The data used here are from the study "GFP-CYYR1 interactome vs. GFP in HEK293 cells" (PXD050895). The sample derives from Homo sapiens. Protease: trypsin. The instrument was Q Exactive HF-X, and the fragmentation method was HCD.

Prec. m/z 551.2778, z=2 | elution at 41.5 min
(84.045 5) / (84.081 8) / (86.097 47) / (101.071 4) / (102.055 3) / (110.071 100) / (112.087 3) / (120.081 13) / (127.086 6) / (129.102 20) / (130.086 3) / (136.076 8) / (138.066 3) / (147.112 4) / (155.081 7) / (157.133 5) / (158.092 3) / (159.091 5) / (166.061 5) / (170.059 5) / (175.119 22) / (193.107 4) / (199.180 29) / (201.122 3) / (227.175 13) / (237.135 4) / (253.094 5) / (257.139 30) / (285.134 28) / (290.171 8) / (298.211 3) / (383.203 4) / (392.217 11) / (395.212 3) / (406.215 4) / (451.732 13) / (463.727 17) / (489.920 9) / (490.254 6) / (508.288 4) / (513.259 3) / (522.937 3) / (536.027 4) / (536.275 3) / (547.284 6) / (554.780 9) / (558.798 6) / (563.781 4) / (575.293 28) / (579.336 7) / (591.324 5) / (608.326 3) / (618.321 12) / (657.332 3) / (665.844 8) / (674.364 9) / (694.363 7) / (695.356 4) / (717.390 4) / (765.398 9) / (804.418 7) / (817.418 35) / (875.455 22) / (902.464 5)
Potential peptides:
1. HFPEFPATR | 90%
Modified residues: none | Elemental formula: C52H72N14O13 | Precursor error: +0.7 ppm | Cleavages seen: 3 of 8 | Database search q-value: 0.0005 | Protein: Coiled-coil domain-containing protein 50 (CCDC50, Q8IVM0)
Ion assignments: imm(H) = 110.071, y7 = 817.418, a2 = 257.139, b2 = 285.134, y1 = 175.119, imm(F) = 120.081, imm(E-H2O) = 84.045, y5 = 591.324, imm(R-NH3) = 112.087, y1-NH3 = 158.092, imm(E) = 102.055